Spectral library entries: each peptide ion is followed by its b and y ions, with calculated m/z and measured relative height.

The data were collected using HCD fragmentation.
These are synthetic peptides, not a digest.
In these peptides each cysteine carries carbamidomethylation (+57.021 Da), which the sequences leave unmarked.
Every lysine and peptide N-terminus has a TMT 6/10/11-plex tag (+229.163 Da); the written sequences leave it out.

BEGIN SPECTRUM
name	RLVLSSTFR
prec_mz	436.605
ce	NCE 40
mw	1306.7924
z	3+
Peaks
m/z 175.119 (1000) = y1
m/z 193.639 (740) = b1++
m/z 212.121 (30) = y3++
m/z 250.181 (180) = b2++
m/z 299.716 (190) = b3++
m/z 322.187 (190) = y2
m/z 356.258 (120) = b4++
m/z 386.271 (210) = b1
m/z 399.774 (240) = b5++
m/z 405.229 (10) = y7++
m/z 423.235 (190) = y3
m/z 443.290 (250) = b6++
m/z 493.813 (100) = b7++
m/z 499.355 (60) = b2
m/z 510.267 (390) = y4
m/z 597.299 (1000) = y5
m/z 598.424 (100) = b3
m/z 710.383 (460) = y6
m/z 711.508 (30) = b4
m/z 798.540 (40) = b5
m/z 809.452 (170) = y7
m/z 885.572 (70) = b6
m/z 922.536 (130) = y8
m/z 986.620 (30) = b7
END SPECTRUM

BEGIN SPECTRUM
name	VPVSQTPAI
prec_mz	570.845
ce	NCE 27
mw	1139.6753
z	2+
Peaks
m/z 132.102 (20) = y1
m/z 203.139 (40) = y2
m/z 300.192 (960) = y3
m/z 329.239 (110) = b1
m/z 401.239 (90) = y4
m/z 525.360 (130) = b3
m/z 612.392 (70) = b4
m/z 740.450 (210) = b5
m/z 841.498 (1000) = b6
m/z 1009.588 (40) = b8
END SPECTRUM

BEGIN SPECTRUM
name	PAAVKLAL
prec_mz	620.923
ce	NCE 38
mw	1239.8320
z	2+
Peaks
m/z 132.102 (30) = y1
m/z 203.139 (20) = y2
m/z 327.223 (40) = b1
m/z 398.260 (350) = b2
m/z 422.297 (20) = y6++
m/z 463.315 (830) = b5++
m/z 469.297 (540) = b3
m/z 519.857 (1000) = b6++
m/z 555.376 (890) = b7++
m/z 568.366 (440) = b4
m/z 673.481 (370) = y4
m/z 772.549 (250) = y5
m/z 843.586 (250) = y6
m/z 914.624 (160) = y7
m/z 925.624 (30) = b5
END SPECTRUM

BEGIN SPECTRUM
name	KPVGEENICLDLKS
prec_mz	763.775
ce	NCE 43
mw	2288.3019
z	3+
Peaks
m/z 294.218 (220) = b1++
m/z 342.744 (70) = b2++
m/z 392.278 (150) = b3++
m/z 420.789 (140) = b4++
m/z 463.308 (460) = y2
m/z 485.310 (450) = b5++
m/z 549.832 (580) = b6++
m/z 576.392 (560) = y3
m/z 587.428 (750) = b1
m/z 606.853 (1000) = b7++
m/z 663.395 (110) = b8++
m/z 684.481 (20) = b2
m/z 691.419 (340) = y4
m/z 743.410 (40) = b9++
m/z 783.549 (50) = b3
m/z 804.503 (180) = y5
m/z 840.571 (40) = b4
m/z 857.466 (20) = b11++
m/z 964.534 (200) = y6
m/z 969.613 (70) = b5
m/z 1077.618 (30) = y7
m/z 1098.656 (60) = b6
m/z 1212.699 (120) = b7
END SPECTRUM